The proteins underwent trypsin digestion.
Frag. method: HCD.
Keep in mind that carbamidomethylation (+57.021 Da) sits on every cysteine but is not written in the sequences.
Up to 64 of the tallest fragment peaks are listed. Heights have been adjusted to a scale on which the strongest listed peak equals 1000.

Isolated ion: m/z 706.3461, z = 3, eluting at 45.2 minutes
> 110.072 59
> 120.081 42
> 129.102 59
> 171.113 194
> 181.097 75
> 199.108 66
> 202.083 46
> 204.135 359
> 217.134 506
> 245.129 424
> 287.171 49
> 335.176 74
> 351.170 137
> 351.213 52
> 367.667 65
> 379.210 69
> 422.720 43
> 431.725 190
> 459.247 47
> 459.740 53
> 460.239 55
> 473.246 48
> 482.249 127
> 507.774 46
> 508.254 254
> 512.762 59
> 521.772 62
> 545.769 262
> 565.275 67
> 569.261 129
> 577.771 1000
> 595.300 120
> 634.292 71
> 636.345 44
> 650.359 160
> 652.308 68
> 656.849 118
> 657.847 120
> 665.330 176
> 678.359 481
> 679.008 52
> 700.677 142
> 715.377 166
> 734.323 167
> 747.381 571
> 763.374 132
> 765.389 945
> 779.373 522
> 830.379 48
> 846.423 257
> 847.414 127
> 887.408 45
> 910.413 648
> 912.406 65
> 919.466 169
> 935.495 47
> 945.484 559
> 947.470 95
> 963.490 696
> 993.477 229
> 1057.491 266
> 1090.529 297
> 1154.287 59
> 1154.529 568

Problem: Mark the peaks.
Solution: 204.135 is y2+ +GK; 351.170 is y3+ +M(ox); 665.330 is y6+ +SNL; 779.373 is y7+ +N; 910.413 is y8+ +M; 1057.491 is y9+ +F; 1154.529 is y10+ +P; 577.771 is y10++; 171.113 is b2+ +LG; 379.210 is b4+ +AH; 508.254 is b5+ +E; 565.275 is b6+ +G; 678.359 is b7+ +L; 765.389 is b8+ +S; 431.725 is b9++ +P; 963.490 is b10+ +T; 482.249 is b10++; 129.102 is y1-H2O+; 287.171 is y3-CH4SO+; 715.377 is y7-CH4SO+; 545.769 is y10-CH4SO++; 569.261 is y10-NH3++; 747.381 is b8-H2O+; 422.720 is b9-H2O++; 945.484 is b10-H2O+; 473.246 is b10-H2O++; 521.772 is b11-H2O++; 595.300 is b12-H2O++; 351.213 is a4+; 650.359 is a7+; 935.495 is a10+; 181.097 is PT-H2O internal; 199.108 is PT internal; 202.083 is NS internal; 217.134 is PF-CO internal; 245.129 is PF internal; 110.072 is Imm-H; 120.081 is Imm-F

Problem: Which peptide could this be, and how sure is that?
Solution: LGAHEGLSPTPFMNSNLM(ox)GK
Confidence: very strong
Alternatives: n/a